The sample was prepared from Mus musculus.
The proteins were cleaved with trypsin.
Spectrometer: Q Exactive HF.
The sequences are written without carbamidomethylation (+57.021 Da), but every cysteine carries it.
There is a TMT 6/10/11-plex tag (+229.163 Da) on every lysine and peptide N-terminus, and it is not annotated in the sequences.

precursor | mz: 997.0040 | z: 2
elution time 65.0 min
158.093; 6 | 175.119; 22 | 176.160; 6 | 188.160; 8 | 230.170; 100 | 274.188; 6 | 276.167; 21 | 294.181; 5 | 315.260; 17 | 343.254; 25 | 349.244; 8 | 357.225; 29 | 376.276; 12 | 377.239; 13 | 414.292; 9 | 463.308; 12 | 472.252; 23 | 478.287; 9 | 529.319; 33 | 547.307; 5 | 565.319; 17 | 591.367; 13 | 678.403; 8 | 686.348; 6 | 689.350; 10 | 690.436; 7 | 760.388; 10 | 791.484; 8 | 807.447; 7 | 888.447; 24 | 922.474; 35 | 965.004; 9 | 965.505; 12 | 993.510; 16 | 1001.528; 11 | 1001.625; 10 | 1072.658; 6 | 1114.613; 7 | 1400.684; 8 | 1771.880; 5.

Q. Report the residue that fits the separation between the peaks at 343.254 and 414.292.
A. The observed gap, 71.038, agrees with the residue mass of alanine (A), 71.037.

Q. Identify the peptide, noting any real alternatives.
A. LADCAQLLEVDDM(ox)VR
Estimated probability: 99%

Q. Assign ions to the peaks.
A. y1-NH3 158.09, y1 175.12, whole tag 230.17, y2 274.19, a1 315.26, b1 343.25, y3-CH4SO 357.23, b2 414.29, y4-CH4SO 472.25, b3 529.32, y6-CH4SO 686.35, b4 689.35, b5 760.39, b6 888.45, precursor-CH4SO++ 965.00, precursor-CH4SO++ iso1 965.51, b7 1001.53, b8 1114.61, y12-CH4SO 1400.68

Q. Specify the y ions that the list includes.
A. y1 and y2.